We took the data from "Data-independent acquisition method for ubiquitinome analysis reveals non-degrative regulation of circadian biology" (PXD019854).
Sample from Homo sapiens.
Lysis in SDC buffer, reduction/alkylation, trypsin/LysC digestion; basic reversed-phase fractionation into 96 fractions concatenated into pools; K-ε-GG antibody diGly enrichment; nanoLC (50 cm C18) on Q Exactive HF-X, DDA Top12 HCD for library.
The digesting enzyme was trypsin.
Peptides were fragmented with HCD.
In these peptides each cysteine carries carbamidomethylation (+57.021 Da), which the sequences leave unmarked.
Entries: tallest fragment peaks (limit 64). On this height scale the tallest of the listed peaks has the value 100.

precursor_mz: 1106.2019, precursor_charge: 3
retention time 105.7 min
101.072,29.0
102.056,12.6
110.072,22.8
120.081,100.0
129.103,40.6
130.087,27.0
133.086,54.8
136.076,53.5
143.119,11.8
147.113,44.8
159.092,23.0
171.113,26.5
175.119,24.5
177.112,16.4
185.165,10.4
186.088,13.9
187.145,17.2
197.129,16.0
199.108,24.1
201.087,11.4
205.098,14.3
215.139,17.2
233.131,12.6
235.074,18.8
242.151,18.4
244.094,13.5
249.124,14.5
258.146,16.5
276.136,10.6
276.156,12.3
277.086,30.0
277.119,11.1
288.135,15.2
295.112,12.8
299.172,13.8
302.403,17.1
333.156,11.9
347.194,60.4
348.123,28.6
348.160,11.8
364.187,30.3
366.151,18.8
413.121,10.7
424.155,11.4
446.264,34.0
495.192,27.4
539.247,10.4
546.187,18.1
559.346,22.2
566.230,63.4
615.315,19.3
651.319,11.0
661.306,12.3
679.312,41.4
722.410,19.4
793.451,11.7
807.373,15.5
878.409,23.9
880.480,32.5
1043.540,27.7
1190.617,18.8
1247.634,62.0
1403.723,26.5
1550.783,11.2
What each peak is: 101.072 -> immonium Q, 102.056 -> immonium E, 120.081 -> immonium F, 129.103 -> y1-H2O, 130.087 -> y1-NH3, 136.076 -> immonium Y, 143.119 -> int IG-CO, 147.113 -> y1, 171.113 -> int IG, 186.088 -> int GQ, 201.087 -> int EA, 205.098 -> int FG, 235.074 -> int SM(ox), 242.151 -> int LQ, 244.094 -> int GAD, 258.146 -> y2-H2O, 276.136 -> int QF, 276.156 -> y2, 277.086 -> int M(ox)E, 295.112 -> int FM(ox), 299.172 -> int IGQ, 333.156 -> int GQF, 347.194 -> y3, 348.123 -> int M(ox)EA, 348.160 -> int ISM(ox), 366.151 -> b3, 424.155 -> int FM(ox)E, 446.264 -> y4, 495.192 -> b4, 559.346 -> y5, 566.230 -> b5, 615.315 -> y11-H2O²⁺, 651.319 -> a6, 661.306 -> b6-H2O, 679.312 -> b6, 722.410 -> y6, 793.451 -> y7, 807.373 -> b7, 878.409 -> b8, 880.480 -> y8, 1043.540 -> y9, 1190.617 -> y10, 1247.634 -> y11, 1403.723 -> y13, 1550.783 -> y14
Top candidate: AFM(ox)EALQAGADISM(ox)IGQFGVGFYSAYLVAEK [high]
Mods: oxidation on M3 and oxidation on M14
Chemical formula: C151H226N34O46S2
Monoisotopic mass: 3315.5832 Da
Mass error: +0.2 ppm
Explained intensity: 76%
Bonds covered: 19 of 30
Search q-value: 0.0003